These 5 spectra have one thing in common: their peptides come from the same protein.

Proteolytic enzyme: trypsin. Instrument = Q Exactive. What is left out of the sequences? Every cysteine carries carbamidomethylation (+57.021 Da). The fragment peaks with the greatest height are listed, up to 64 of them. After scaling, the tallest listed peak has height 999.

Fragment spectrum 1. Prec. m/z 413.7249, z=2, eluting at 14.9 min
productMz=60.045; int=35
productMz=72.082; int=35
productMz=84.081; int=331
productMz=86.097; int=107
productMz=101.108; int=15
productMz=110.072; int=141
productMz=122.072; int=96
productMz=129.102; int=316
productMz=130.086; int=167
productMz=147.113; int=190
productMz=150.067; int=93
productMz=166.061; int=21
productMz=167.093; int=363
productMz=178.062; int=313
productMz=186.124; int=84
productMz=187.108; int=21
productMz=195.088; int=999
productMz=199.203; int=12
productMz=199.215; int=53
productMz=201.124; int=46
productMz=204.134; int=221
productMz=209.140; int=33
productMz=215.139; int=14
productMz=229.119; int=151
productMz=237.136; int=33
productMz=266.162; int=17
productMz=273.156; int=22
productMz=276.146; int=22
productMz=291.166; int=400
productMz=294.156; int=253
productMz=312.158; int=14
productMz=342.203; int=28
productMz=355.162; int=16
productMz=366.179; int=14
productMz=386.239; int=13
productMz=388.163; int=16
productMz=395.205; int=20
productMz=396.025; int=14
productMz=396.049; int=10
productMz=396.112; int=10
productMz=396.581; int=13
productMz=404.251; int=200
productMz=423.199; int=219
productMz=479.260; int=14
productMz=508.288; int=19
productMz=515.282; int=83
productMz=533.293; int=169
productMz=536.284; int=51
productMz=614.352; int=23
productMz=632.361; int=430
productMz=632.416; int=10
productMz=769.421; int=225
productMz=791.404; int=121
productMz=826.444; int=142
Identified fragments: 147.113: y1, 204.134: y2, 291.166: y3, 404.251: y4, 533.293: y5, 632.361: y6, 769.421: y7, 195.088: b2, 294.156: b3, 423.199: b4, 536.284: b5, 312.158: b6^2+, 129.102: y1-H2O, 130.086: y1-NH3, 186.124: y2-H2O, 187.108: y2-NH3, 273.156: y3-H2O, 386.239: y4-H2O, 515.282: y5-H2O, 614.352: y6-H2O, 276.146: b3-H2O, 167.093: a2, 266.162: a3, 395.205: a4, 508.288: a5, 826.444: p, 201.124: int. IS, 209.140: int. HV-CO, 229.119: int. VE, 237.136: int. HV, 342.203: int. VEI, 366.179: int. HVE, 479.260: int. HVEI, 60.045: immonium S, 72.082: immonium V, 84.081: immonium K-NH3, 86.097: immonium L/I, 101.108: immonium K, 110.072: immonium H
Call: GHVEISGK (99%)

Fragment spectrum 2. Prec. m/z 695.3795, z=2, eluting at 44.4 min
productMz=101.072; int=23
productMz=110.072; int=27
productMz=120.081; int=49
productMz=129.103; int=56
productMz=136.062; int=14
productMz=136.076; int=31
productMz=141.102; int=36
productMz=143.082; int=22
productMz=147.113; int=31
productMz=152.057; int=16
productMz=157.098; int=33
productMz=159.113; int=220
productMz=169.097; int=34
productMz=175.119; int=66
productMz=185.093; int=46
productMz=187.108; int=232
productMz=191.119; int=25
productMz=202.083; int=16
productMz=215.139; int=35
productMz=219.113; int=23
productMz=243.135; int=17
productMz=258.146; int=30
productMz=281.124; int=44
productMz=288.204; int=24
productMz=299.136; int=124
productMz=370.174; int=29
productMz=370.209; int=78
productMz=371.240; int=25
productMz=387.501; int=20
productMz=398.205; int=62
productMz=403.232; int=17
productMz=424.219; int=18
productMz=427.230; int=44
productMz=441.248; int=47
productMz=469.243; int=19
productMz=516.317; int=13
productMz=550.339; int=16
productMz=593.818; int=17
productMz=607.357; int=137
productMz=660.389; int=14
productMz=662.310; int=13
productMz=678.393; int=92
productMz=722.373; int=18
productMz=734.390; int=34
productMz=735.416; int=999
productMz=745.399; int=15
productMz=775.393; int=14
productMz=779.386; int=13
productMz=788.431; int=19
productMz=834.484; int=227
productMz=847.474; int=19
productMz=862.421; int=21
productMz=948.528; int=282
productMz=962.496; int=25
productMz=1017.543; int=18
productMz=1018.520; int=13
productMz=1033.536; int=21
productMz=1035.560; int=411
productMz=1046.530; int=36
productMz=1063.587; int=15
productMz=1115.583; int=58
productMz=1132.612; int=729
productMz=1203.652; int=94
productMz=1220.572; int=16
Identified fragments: 175.119: y1, 288.204: y2, 550.339: y4, 607.357: y5, 678.393: y6, 735.416: y7, 834.484: y8, 948.528: y9, 1035.560: y10, 1132.612: y11, 1203.652: y12, 187.108: b2, 258.146: b3, 1017.543: y10-H2O, 1115.583: y11-NH3, 593.818: y12-NH3^2+, 169.097: b2-H2O, 424.219: b5-H2O, 159.113: a2, 129.103: int. VG-CO, 157.098: int. VG, 185.093: int. PS, 202.083: int. SN, 281.124: int. PSN-H2O, 299.136: int. PSN, 370.174: int. APSN, 398.205: int. PSNV, 136.076: immonium Y
Call: SVAPSNVGAGYVLR (99%)

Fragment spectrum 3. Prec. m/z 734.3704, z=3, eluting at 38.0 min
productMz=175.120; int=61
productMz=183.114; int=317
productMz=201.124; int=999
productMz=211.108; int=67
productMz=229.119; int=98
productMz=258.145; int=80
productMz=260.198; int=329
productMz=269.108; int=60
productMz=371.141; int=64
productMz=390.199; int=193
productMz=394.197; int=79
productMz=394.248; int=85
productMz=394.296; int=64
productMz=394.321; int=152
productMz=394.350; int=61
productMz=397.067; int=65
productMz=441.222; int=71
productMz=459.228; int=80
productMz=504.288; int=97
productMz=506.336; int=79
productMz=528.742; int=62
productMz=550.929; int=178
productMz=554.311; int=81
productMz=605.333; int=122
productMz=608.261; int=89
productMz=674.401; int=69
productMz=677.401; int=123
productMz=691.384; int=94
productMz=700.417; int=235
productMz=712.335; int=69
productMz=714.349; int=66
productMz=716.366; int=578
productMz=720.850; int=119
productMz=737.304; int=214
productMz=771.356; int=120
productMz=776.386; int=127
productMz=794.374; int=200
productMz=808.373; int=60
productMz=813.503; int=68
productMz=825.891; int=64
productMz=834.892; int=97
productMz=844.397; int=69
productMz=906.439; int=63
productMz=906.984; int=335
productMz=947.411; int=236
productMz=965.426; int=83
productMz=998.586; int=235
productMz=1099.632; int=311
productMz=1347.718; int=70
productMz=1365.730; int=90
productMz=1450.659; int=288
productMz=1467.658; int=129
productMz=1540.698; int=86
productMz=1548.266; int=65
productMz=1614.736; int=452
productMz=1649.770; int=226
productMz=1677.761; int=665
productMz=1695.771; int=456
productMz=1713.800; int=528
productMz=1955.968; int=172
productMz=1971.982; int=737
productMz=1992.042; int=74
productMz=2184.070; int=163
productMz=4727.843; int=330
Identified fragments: 260.198: y2, 506.336: y4, 700.417: y6, 813.503: y7, 998.586: y9, 1099.632: y10, 1365.730: y12, 906.984: y17^2+, 229.119: b2, 737.304: b7, 965.426: b9, 1695.771: b16, 1347.718: y12-H2O, 1955.968: y18-NH3, 211.108: b2-H2O, 371.141: b3-H2O, 947.411: b9-H2O, 1540.698: b15-H2O, 1677.761: b16-H2O, 201.124: a2
Call: EVCGGPHVEHTGQLGHFVIK (99%)

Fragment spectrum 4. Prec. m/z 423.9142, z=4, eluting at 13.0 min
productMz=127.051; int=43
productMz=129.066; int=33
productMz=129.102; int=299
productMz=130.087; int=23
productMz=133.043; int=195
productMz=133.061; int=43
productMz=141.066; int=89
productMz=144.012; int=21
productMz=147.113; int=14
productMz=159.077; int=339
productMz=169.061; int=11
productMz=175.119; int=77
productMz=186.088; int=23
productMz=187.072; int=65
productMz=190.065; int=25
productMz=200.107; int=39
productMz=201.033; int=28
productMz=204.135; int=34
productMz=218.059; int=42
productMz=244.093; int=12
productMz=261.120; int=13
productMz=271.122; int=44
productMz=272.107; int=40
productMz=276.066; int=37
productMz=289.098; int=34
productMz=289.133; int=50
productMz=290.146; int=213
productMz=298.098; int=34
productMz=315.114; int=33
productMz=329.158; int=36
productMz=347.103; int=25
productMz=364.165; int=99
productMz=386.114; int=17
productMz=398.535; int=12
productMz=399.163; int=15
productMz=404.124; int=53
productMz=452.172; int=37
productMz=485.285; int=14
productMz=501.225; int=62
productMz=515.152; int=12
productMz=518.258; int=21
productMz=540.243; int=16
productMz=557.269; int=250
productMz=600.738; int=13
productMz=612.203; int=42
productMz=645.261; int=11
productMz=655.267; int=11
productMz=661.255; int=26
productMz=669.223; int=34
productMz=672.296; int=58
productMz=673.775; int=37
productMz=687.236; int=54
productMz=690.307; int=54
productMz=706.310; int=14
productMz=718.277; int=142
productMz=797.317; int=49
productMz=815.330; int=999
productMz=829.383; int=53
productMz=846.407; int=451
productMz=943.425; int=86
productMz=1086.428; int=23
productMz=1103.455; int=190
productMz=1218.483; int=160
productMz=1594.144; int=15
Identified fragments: 147.113: y1, 204.135: y2, 364.165: y3, 501.225: y4, 661.255: y5, 718.277: y6, 815.330: y7, 943.425: y8, 1103.455: y9, 1218.483: y10, 645.261: y11^2+, 673.775: y12^2+, 187.072: b2, 347.103: b3, 404.124: b4, 129.102: y1-H2O, 130.087: y1-NH3, 1086.428: y9-NH3, 600.738: y10-H2O^2+, 169.061: b2-H2O, 386.114: b4-H2O, 159.077: a2, 129.066: int. GA, 190.065: int. CG-CO, 218.059: int. CG, 244.093: int. GAD, 276.066: int. DC, 289.098: int. ACG, 289.133: int. CK, 298.098: int. CH, 315.114: int. PGC, 452.172: int. PGCH, 515.152: int. GCHC, 612.203: int. PGCHC, 669.223: int. PGCHCG, 133.043: immonium C(cam)
Call: DACGADCKPGCHCGK (99%)
Further peaks fit a co-eluting peptide: RGDIDDR (2+, m/z 423.71): 175.119: y1, 290.146: y2, 329.158: b3, 518.258: y4, 557.269: b5, 672.296: b6, 690.307: y6

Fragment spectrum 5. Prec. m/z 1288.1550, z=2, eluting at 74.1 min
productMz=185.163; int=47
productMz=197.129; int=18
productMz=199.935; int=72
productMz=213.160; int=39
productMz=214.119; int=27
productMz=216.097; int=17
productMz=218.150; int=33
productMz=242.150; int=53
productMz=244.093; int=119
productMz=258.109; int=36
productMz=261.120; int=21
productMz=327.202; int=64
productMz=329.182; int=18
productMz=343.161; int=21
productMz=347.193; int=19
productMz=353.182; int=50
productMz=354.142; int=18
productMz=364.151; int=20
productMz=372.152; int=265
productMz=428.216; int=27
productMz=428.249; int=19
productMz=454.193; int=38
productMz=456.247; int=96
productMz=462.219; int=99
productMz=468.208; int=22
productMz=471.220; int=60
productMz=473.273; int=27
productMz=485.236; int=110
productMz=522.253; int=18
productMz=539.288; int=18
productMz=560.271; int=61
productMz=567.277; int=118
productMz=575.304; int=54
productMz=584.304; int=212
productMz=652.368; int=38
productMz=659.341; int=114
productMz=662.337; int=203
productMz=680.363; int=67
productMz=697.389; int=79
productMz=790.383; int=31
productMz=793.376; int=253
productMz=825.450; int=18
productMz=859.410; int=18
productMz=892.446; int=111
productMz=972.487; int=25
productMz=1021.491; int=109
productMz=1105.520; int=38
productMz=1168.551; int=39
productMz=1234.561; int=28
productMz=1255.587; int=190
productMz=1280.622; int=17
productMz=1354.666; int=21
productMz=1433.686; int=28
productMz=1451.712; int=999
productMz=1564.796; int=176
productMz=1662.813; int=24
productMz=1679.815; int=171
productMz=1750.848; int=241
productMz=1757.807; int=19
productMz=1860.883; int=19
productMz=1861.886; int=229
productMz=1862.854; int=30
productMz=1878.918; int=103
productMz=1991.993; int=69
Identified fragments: 218.150: y2, 347.193: y3, 462.219: y4, 575.304: y5, 662.337: y6, 793.376: y7, 892.446: y8, 1021.491: y9, 1168.551: y10, 1255.587: y11, 1354.666: y12, 1451.712: y13, 1564.796: y14, 1679.815: y15, 1750.848: y16, 1878.918: y17, 1991.993: y18, 213.160: b2, 327.202: b3, 456.247: b4, 584.304: b5, 697.389: b6, 825.450: b7, 329.182: y3-H2O, 1861.886: y17-NH3, 567.277: b5-NH3, 680.363: b6-NH3, 185.163: a2, 428.249: a4, 197.129: int. PV, 214.119: int. VN, 216.097: int. NE-CO, 242.150: int. QI, 244.093: int. NE, 258.109: int. EQ, 343.161: int. VNE, 354.142: int. NEQ-H2O, 364.151: int. SFE, 372.152: int. NEQ, 428.216: int. IQAD, 471.220: int. VNEQ, 485.236: int. NEQI, 560.271: int. PVSFE, 659.341: int. PVSFEV
Call: IVNEQIQADLPVSFEVMSLDEAK (99%)

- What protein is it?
  Alanine--tRNA ligase (alaS, A0A0B7GYM9, Treponema phagedenis).

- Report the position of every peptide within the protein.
  GHVEISGK (22-29), DACGADCKPGCHCGK (188-202), SVAPSNVGAGYVLR (299-312), IVNEQIQADLPVSFEVMSLDEAK (514-536), EVCGGPHVEHTGQLGHFVIK (563-582).

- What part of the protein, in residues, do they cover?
  80 of 600 amino acid residues (13%).